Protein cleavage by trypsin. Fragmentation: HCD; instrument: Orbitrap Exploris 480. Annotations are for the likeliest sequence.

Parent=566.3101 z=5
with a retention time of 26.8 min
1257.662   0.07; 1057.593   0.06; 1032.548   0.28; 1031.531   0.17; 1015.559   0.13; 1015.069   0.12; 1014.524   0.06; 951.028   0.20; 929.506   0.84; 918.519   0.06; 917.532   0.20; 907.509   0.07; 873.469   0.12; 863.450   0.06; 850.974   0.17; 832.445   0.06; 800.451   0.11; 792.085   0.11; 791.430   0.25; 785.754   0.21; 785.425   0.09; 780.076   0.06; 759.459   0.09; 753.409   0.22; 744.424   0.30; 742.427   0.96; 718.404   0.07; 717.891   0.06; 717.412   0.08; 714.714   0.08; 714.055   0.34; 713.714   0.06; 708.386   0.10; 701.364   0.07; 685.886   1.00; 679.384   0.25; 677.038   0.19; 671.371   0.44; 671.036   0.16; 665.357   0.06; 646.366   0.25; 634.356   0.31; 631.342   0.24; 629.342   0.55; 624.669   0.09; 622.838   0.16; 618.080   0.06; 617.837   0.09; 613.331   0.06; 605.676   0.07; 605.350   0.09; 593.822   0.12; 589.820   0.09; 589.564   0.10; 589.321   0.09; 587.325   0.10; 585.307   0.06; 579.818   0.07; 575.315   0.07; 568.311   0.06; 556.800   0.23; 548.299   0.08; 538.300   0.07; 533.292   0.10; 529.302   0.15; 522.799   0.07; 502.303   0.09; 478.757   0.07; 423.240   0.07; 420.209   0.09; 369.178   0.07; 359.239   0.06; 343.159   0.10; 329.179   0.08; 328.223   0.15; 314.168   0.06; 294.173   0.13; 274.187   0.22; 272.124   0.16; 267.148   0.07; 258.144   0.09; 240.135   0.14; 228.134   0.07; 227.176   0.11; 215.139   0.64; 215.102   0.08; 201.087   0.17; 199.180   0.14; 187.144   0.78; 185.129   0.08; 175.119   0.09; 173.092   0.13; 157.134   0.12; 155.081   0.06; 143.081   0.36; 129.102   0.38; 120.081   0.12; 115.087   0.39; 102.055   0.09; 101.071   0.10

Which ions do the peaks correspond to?
Q immonium	101.071
E immonium	102.055
a(2)	115.087
b(2)	143.081
y(1)	175.119
b(3)	272.124
y(4)(2+)	294.173
int LNT	329.179
b(4)	343.159
y(8)(2+)	522.799
y(9)(2+)	587.325
y(15)(3+)	605.350
y(10)(2+)	622.838
y(16)(3+)	634.356
y(17)(3+)	677.038
y(11)(2+)	679.384
y(19)(3+)	753.409
y(20)(3+)	791.430
y(13)(2+)	800.451
y(14)(2+)	850.974
y(15)(2+)	907.509
y(16)(2+)	951.028
y(17)(2+)	1015.069

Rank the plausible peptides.
AAEALNTQQSLTNKLAEKLTDQQRR
Reliability: secure, 99%
Could also be: none in contention
Apparently also in the isolation window: VGTELEIDVR (2+, m/z 565.81): b(3) 258.144, y(2) 274.187, y(5) 631.342, y(6) 744.424, y(7) 873.469, y(9) 1031.531